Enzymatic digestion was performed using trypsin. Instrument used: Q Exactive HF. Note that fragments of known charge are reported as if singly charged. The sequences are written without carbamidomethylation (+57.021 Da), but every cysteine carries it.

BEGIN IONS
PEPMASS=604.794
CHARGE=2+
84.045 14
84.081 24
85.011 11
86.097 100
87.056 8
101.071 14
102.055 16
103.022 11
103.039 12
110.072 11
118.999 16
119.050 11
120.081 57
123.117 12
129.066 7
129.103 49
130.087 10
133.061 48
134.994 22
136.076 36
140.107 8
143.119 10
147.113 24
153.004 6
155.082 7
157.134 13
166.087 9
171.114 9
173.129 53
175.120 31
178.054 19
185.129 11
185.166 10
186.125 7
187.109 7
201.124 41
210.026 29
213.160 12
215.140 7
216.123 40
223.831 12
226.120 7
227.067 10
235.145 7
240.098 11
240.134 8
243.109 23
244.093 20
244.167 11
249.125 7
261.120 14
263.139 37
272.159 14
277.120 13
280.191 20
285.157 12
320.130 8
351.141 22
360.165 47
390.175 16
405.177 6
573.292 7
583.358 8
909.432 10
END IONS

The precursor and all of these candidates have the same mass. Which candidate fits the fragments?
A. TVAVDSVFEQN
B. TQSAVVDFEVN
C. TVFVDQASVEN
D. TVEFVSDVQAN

Select A (TVAVDSVFEQN). b and y ions matched in the spectrum: 5 for A, 1 for B, 2 for C and 2 for D.

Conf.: 99%
Annotation:
133.061,y1+ +N
261.120,y2+ +Q
201.124,b2+ +TV
272.159,b3+ +A
573.292,b6+ +VDS
243.109,y2-H2O+
244.093,y2-NH3+
173.129,a2+
244.167,a3+
405.177,internal FEQ
84.045,Imm-E-H2O
87.056,Imm-N
101.071,Imm-Q
102.055,Imm-E
120.081,Imm-F